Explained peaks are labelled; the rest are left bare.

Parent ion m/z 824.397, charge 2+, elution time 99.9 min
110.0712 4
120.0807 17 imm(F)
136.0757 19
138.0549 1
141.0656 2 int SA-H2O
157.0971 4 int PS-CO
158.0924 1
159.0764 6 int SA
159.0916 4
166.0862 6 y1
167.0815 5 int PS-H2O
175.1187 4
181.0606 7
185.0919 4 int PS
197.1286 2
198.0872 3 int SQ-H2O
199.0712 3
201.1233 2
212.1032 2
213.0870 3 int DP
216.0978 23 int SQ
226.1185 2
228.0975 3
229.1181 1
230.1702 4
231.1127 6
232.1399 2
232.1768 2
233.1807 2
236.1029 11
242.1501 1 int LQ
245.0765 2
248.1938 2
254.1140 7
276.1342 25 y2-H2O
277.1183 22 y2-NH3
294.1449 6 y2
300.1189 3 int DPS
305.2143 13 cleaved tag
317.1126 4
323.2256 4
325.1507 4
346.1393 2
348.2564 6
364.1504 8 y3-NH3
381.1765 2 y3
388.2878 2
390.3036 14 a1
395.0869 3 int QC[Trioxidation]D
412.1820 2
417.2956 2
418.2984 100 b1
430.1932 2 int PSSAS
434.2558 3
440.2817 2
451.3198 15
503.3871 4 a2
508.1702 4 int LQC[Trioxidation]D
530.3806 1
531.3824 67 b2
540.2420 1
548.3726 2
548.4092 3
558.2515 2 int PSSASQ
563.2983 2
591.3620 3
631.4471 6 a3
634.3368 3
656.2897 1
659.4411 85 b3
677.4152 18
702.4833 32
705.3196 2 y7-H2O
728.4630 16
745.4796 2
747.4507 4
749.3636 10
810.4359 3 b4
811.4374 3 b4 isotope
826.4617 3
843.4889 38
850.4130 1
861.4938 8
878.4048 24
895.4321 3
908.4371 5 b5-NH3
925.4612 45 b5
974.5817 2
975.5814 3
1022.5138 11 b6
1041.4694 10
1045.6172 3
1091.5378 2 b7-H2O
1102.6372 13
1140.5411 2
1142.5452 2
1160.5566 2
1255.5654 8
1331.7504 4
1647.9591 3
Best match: [TMTpro]-LLQC[Trioxidation]DPSSASQF
Confidence: 0.90
Modified residues: a TMTpro tag on the N-terminus and trioxidation on C4; Formula: C63[13C]7H111N15[15N]2O26S; Calculated monoisotopic mass: 1646.7782 Da; Share of listed intensity explained: 58%; Cleavages seen: 9 of 11; Measured neutral mass: 1646.779 Da

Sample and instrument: The sample derives from Rattus norvegicus. Sample conditions: material: hippocampus; time: aged (70 weeks old at start); tmt mix: ethanol gavage and water gavage rats; fraction: 20. Digestion was done with trypsin. Source instrument: Q Exactive HF.